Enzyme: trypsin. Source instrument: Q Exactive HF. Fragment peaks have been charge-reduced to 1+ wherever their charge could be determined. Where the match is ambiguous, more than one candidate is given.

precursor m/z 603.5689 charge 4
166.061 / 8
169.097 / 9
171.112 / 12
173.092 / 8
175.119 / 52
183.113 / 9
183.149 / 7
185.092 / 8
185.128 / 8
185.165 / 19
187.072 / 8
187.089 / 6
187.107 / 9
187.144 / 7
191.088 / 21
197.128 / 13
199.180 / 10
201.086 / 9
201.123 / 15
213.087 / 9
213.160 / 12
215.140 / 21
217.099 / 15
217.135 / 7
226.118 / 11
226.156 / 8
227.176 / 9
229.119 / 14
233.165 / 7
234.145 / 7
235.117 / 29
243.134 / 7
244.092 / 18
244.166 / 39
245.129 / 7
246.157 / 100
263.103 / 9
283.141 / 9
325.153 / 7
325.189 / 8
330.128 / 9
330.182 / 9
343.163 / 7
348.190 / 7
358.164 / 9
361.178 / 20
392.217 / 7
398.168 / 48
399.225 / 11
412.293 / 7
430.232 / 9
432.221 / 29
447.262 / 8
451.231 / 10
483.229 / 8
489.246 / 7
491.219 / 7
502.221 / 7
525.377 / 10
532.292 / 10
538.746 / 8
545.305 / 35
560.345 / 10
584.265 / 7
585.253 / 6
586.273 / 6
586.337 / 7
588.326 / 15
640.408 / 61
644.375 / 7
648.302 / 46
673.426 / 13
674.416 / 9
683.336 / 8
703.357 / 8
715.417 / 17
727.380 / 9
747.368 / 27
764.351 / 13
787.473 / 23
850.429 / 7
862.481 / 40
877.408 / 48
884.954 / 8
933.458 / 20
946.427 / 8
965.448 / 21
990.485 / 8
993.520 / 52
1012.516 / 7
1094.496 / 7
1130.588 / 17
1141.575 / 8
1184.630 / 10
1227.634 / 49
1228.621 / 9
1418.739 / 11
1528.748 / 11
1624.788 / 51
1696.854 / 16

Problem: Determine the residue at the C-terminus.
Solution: R, arginine.

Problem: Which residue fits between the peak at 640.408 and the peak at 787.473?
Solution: The step is 147.065; phenylalanine (F) has residue mass 147.068 and matches it.

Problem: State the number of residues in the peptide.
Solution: 22 residues.

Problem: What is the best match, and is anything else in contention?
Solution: KLLGIDFPGQDPHMFAVIADAR (99%)

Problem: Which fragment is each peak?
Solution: y2 (246.157), b6 (640.408), y1 (175.119), y9 (993.520), y15 (1624.788), y11 (1227.634), internal PGQD (398.168), y8 (862.481), y5 (545.305), y4 (432.221), b7 (787.473), y7 (715.417), y10 (1130.588), b15 (1696.854), b13 (1418.739), internal LGID (399.225), b11 (1184.630), b5 (525.377), internal PGQ (283.141), internal PHMFAV (683.336), y6 (644.375), internal PHMFA (584.265), b4 (412.293)

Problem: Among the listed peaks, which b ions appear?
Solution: b4, b5, b6, b7, b11, b13 and b15.

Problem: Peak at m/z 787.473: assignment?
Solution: The peak at m/z 787.473 belongs to b7, i.e. the first 7 residues (KLLGIDF), charge 1+.

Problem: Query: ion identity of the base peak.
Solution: The ion y2 accounts for m/z 246.157: the last 2 residues (AR), charge 1+.